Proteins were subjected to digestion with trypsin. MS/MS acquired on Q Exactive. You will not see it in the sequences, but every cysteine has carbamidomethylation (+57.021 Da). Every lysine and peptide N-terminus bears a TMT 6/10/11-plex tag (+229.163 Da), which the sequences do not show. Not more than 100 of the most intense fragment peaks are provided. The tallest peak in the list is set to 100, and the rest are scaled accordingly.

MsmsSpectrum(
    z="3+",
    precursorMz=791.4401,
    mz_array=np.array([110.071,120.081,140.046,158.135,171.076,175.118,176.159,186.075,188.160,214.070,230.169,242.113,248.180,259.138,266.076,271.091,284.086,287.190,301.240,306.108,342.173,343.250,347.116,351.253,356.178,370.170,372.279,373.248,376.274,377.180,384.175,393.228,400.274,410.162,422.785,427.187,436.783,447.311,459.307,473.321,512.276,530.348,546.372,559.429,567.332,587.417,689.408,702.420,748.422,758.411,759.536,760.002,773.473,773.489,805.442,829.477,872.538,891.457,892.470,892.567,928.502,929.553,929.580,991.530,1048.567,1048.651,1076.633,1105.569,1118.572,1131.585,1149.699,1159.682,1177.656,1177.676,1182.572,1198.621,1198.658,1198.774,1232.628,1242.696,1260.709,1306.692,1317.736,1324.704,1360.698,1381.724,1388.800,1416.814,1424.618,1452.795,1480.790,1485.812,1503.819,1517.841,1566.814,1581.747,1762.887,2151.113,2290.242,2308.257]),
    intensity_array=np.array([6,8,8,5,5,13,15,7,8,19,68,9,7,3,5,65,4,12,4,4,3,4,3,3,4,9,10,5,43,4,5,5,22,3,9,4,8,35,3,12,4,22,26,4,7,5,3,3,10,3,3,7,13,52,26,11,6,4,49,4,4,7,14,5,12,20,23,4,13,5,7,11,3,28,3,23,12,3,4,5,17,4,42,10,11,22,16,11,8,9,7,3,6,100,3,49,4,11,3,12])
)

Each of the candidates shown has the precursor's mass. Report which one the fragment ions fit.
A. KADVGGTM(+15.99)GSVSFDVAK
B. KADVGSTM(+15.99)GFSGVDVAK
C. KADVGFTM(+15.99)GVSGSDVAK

Option: C; peptide: KADVGFTM(+15.99)GVSGSDVAK. Count the b and y ions that match: 7 for A, 7 for B and 10 for C.

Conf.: confident, 99%
Peak labels: imm(F) 120.081, intact tag 230.169, TM(+15.99)G internal 306.108, SGSD internal 347.116, y1 376.274, b4++ 436.783, y2 447.311, y3 546.372, a1 559.429, b1 587.417, y5 748.422, b3 773.489, y6 805.442, b4 872.538, y7 892.470, b5 929.580, y9 1048.567, a6 1048.651, b6 1076.633, a7 1149.699, b7-H2O 1159.682, b7 1177.676, b8-H2O 1306.692, b9-CH4SO 1317.736, b8 1324.704, b9 1381.724, b10-CH4SO 1416.814, b10 1480.790